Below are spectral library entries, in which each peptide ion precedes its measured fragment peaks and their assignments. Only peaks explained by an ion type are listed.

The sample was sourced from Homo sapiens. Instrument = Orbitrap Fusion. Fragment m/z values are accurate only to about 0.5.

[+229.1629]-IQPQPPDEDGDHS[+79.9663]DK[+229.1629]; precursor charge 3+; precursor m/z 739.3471
343.21   369 "b1";
376.23   295 "y1";
398.19   608 "y4++";
435.22   290 "y6-H3PO4++";
455.66   191 "y5++";
471.18   605 "b2";
484.26   519 "y6++";
491.20   362 "y2";
492.87   127 "y7-H3PO4++";
557.20   355 "y8-H3PO4++";
560.34   218 "y3-H3PO4";
597.28   527 "y8-H2O++";
606.06   136 "y8++";
658.21   116 "y3";
696.38   999 "b4";
733.27   161 "p-H2O+++";
760.83   410 "y11++";
871.99   127 "b14-H3PO4++";
873.44   125 "y13++ or b6-NH3";
920.89   196 "b14++";
1005.55   622 "b7";
1249.53   612 "b9";
1421.53   251 "b11"
Estimated confidence: almost certain, 99%

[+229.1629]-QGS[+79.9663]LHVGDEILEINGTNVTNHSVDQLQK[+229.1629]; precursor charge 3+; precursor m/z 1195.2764
728.32   215 "y4-NH3";
745.48   963 "y4";
746.35   283 "y4 13C";
860.41   235 "y5";
885.59   238 "y14++";
942.63   332 "y15++";
999.24   410 "y16++";
1005.49   228 "b8-H3PO4";
1044.11   289 "b17++";
1046.52   359 "y7";
1103.45   211 "b8";
1120.29   414 "y18++";
1176.93   228 "y19++";
1183.51   531 "y8";
1184.40   308 "y8 13C";
1220.79   250 "b21-H3PO4++";
1232.51   206 "b9";
1241.32   532 "y20++";
1327.49   506 "y22++ or b10-H2O";
1362.78   582 "b23++";
1371.38   999 "b24-H3PO4++";
1376.88   285 "y23++";
1380.63   241 "y10-H2O";
1398.64   378 "y10";
1399.63   242 "y10 13C";
1420.38   525 "b24++";
1489.66   195 "b12-H3PO4";
1501.91   233 "y25++";
1556.05   292 "b27-H3PO4++";
1564.96   214 "y27-H3PO4++"
Estimated confidence: almost certain, 98%